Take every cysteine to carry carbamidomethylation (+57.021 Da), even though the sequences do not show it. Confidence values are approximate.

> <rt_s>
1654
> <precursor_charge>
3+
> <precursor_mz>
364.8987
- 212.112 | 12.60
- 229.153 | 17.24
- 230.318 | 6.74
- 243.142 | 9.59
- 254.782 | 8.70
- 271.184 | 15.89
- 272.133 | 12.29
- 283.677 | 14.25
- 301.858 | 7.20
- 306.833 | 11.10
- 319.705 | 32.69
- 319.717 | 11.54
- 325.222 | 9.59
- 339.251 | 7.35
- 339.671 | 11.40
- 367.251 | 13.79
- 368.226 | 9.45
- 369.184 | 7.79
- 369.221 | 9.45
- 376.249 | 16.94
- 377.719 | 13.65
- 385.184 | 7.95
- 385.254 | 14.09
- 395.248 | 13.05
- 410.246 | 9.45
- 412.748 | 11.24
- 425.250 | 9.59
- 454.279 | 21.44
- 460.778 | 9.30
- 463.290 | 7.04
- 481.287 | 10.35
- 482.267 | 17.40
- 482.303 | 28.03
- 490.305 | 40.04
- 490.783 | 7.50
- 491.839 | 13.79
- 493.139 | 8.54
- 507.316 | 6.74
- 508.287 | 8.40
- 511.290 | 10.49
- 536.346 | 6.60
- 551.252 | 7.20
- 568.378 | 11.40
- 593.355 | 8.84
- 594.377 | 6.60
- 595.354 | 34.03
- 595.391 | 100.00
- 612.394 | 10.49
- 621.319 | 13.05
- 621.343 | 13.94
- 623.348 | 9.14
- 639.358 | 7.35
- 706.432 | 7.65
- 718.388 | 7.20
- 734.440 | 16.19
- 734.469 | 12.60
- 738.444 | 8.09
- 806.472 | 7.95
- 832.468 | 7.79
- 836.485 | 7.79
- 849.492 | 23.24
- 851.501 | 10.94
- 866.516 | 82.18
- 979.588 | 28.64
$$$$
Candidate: LIDRPIRPL
Certainty: high
Modified residues: none
Theoretical neutral mass: 1091.6815 Da
Share of listed intensity explained: 41%
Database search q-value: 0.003
Protein match: Polyribonucleotide nucleotidyltransferase (pnp, B8GWZ0)
Position in protein: 94-102
Measured neutral mass: 1091.674 Da
Ions assigned: 229.153: y2, 272.133: internal DR, 368.226: y3-NH3, 369.184: internal DRP, 376.249: y6++, 385.254: y3, 425.250: y7-NH3++, 482.267: internal IDRP, 490.305: y8++, 595.354: b5, 595.391: y5, 734.469: y6-NH3, 849.492: y7-NH3, 866.516: y7

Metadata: The sample is from Caulobacter vibrioides NA1000. Recorded for this sample: strain: NA1000; medium: PYE. The digest was prepared with trypsin. The instrument was timsTOF Pro.